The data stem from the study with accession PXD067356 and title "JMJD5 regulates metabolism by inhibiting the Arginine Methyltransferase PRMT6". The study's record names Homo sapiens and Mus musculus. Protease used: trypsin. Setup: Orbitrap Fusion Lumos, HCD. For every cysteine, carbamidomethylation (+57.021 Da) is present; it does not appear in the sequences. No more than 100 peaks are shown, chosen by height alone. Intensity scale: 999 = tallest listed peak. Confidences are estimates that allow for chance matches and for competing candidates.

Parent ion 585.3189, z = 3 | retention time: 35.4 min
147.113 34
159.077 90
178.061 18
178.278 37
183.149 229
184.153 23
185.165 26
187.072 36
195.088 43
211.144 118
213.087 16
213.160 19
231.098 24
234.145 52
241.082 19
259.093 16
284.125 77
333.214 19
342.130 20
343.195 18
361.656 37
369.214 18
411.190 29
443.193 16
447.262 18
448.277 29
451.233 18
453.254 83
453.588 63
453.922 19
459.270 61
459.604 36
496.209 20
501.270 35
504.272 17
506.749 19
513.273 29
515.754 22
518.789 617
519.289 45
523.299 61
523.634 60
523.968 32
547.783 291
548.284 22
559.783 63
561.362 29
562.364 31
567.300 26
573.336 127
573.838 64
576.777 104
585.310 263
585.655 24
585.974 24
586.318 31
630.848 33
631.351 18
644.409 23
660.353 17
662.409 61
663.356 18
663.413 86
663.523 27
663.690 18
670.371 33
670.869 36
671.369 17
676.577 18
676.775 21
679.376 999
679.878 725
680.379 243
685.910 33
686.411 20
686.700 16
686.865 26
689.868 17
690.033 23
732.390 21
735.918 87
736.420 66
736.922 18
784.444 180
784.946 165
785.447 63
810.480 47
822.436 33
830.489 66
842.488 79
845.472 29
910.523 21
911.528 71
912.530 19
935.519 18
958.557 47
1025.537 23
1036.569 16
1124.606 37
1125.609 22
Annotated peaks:
- 147.113: y1 +K
- 234.145: y2 +S
- 333.214: y3 +V
- 573.336: y11++
- 630.848: y12++ +D
- 679.376: y13++ +P
- 735.918: y14++ +L
- 784.444: y15++ +P
- 523.299: y15+++
- 187.072: b2 +DA
- 284.125: b3 +P
- 670.371: y13-H2O++
- 670.869: y13-NH3++
- 159.077: a2
- 523.634: y15+++ iso1
- 523.968: y15+++ iso2
- 573.838: y11++ iso1
- 631.351: y12++ iso1
- 671.369: y13-NH3++ iso1
- 679.878: y13++ iso1
- 680.379: y13++ iso2
- 736.420: y14++ iso1
- 736.922: y14++ iso2
- 784.946: y15++ iso1
- 785.447: y15++ iso2
Likeliest peptide: DAPLPDGRSLQGTLVSK (secure, 99%)
Formula: C75H128N22O26
Monoisotopic mass: 1752.9370 Da
Protein match: Mediator of RNA polymerase II transcription subunit 1 (MED1, Q15648)
Protein positions: 379-395
Species: Homo sapiens
Neutral mass: 1752.935 Da
Likely interfering peptide: EETFTLSTIK (2+, m/z 584.81): b2 259.093, y4 448.277, y5 561.362, y6 662.409, y8 910.523